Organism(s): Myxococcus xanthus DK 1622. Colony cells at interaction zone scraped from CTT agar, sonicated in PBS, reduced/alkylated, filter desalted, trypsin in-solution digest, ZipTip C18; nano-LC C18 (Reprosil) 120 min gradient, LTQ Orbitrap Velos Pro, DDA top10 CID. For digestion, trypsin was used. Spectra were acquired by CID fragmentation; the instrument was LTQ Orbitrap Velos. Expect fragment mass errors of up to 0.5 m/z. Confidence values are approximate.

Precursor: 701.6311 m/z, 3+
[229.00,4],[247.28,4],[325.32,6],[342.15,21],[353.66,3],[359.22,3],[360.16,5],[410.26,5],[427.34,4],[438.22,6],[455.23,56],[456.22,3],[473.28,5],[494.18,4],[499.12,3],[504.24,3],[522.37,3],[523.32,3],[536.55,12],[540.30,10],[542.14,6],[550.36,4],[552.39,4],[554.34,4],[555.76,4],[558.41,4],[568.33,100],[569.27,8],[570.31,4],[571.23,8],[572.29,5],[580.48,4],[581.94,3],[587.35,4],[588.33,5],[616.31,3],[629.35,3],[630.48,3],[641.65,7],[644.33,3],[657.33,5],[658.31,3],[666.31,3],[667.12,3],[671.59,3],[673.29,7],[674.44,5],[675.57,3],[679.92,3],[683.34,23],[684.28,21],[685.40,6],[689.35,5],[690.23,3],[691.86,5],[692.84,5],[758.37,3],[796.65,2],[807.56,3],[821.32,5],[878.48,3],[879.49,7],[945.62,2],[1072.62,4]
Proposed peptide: DPMQVSFFDNTDPDGFDR
Estimated confidence: 0.90
Modifications: none; Monoisotopic mass: 2101.8687 Da; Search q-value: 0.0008; Protein's organism: Myxococcus xanthus; Precursor neutral mass: 2101.871 Da
Ions assigned: b_4-NH3 455.23, b_4-NH3 iso1 456.22, y_4 494.18, b_5 571.23, y_7 821.32